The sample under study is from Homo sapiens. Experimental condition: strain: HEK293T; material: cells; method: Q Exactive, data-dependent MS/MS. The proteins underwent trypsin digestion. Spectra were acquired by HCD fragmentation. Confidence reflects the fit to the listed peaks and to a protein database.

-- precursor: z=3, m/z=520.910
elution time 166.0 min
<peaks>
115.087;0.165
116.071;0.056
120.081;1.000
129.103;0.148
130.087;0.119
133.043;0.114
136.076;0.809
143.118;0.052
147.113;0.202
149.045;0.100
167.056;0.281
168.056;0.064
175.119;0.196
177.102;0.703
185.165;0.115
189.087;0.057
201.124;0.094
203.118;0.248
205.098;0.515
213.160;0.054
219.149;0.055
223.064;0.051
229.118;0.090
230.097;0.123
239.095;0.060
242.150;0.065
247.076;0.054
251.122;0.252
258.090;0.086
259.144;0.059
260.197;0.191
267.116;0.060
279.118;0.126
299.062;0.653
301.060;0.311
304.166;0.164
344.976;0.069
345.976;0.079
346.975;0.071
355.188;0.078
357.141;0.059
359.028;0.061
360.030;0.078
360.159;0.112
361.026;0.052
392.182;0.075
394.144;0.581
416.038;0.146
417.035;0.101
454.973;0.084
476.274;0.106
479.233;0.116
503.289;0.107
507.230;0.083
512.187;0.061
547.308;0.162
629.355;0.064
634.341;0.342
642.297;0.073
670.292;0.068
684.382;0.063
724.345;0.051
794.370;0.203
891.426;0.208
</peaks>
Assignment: FMDLYPC[+57.0215]SASELK
Estimated confidence: high, 99%
Not ruled out: none
Modified residues: carbamidomethylation on C7; Elemental formula: C69H105N15O22S2; Organism: Homo sapiens; Neutral mass: 1559.708 Da
What each peak is: 120.081 immonium F, 129.103 y1-H2O, 130.087 y1-NH3, 133.043 immonium C(cam), 136.076 immonium Y, 147.113 y1, 201.124 int. DL-CO, 229.118 int. DL, 230.097 int. PC[+57.0215]-CO, 247.076 int. MD, 251.122 a2, 258.090 int. PC[+57.0215], 260.197 y2, 279.118 b2, 360.159 int. MDL, 392.182 int. DLY, 394.144 b3, 476.274 y4, 479.233 a4, 507.230 b4, 547.308 y5, 634.341 y6, 642.297 a5, 670.292 b5, 794.370 y7, 891.426 y8